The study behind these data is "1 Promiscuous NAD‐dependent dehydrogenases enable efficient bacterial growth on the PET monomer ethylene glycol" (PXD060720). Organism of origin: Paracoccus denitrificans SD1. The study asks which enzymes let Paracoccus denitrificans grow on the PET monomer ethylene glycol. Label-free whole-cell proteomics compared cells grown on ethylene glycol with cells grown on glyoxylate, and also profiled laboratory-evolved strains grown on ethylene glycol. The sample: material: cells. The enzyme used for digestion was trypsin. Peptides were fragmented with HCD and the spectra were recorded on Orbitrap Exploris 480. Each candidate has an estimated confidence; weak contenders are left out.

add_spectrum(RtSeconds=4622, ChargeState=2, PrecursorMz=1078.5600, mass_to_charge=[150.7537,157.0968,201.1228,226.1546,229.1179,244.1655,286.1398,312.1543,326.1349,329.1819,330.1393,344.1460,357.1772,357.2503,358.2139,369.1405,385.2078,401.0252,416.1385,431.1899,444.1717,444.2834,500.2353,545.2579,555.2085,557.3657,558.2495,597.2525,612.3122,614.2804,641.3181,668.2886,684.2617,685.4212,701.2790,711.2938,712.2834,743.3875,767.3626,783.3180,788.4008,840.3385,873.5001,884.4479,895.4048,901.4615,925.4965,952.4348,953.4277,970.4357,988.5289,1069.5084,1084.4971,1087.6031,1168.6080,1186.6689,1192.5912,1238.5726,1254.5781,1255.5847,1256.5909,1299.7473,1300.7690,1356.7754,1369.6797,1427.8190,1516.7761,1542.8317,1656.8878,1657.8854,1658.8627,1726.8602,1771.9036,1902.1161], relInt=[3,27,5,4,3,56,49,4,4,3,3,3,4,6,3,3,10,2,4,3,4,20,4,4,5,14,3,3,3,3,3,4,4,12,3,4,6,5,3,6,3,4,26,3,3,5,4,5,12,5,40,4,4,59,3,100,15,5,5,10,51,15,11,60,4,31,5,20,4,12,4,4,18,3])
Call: GVEVDNDAGIVVDSTGALSLPK
Reliability: almost certain
Molecular formula: C92H154N24O35
Theoretical neutral mass: 2155.1008 Da
Intensity explained: 76%
Cleavages seen: 17 of 21
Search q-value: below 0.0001
Taxon: Paracoccus denitrificans
Measured neutral mass: 2155.105 Da
Order not fixed by the main ion series: G1-V2, S14-T15, G16-A17, P21-K22
Marked peaks: b2 = 157.0968; internal-LS = 201.1228; y2-H2O = 226.1546; internal-VE = 229.1179; y2 = 244.1655; b3 = 286.1398; internal-EVD-H2O = 326.1349; internal-GALS = 329.1819; internal-EVD = 344.1460; internal-DAGI = 357.1772; y3 = 357.2503; b4 = 385.2078; internal-DNDA = 416.1385; internal-VDND = 444.1717; y4 = 444.2834; b5 = 500.2353; y5 = 557.3657; b6-NH3 = 597.2525; b6 = 614.2804; y7 = 685.4212; b7-H2O = 711.2938; b7-NH3 = 712.2834; b8-NH3 = 783.3180; b9-NH3 = 840.3385; y9 = 873.5001; b10-H2O = 952.4348; b10-NH3 = 953.4277; b10 = 970.4357; y10 = 988.5289; b11 = 1069.5084; y11 = 1087.6031; y12 = 1186.6689; y13 = 1299.7473; y14 = 1356.7754; y15 = 1427.8190; y16 = 1542.8317; y17 = 1656.8878; y18 = 1771.9036